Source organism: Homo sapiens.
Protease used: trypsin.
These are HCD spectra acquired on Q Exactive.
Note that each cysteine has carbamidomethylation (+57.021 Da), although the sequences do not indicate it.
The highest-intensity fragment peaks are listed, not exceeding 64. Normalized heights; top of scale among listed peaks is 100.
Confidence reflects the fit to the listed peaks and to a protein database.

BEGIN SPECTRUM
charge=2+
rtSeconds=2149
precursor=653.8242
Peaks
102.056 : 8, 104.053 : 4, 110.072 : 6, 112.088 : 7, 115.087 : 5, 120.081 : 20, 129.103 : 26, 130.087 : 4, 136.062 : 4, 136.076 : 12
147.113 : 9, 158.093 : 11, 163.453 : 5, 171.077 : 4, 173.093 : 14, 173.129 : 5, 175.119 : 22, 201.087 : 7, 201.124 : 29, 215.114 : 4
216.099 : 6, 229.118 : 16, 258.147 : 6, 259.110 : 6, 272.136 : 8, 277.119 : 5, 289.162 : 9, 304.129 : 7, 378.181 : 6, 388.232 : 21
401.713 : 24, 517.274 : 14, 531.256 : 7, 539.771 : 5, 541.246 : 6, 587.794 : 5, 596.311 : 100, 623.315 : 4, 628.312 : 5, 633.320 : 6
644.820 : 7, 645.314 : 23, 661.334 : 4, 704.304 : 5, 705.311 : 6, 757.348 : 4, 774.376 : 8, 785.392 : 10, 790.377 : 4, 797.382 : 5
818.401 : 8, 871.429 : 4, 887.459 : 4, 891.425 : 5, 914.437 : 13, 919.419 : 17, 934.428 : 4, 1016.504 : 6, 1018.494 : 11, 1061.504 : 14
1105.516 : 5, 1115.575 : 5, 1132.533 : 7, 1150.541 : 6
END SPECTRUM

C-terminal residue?
R, that is, arginine.

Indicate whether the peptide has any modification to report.
Modifications to report: none.

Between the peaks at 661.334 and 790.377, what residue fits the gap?
For a gap of 129.043, the match is glutamate (E), with residue mass 129.043.

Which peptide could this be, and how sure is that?
DLFEREEVGGR
Reliability: very high
Competing matches: none in contention

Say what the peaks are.
102.056: imm E
112.088: imm R-NH3
120.081: imm F
158.093: y1-NH3
175.119: y1
201.124: a2
215.114: y2-NH3
229.118: b2
259.110: internal-FE-H2O
272.136: y3-NH3
277.119: internal-FE
289.162: y3
388.232: y4
401.713: y7++
517.274: y5
531.256: y9-NH3++
539.771: y9++
587.794: y10-NH3++
596.311: y10++
628.312: y6-H2O
644.820: precursor-H2O++
645.314: precursor-NH3++
661.334: b5
785.392: y7-NH3
790.377: b6
891.425: a7
914.437: y8-NH3
919.419: b7
1018.494: b8
1061.504: y9-NH3
1132.533: b10

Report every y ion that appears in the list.
y1, y3, y4, y5, y7, y9 and y10.

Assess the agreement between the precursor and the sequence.
The calculated m/z is 653.8229, so the error is +1.9 ppm.

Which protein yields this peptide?
Prenylcysteine oxidase 1 (PCYOX1, Q9UHG3), residues 64 to 74.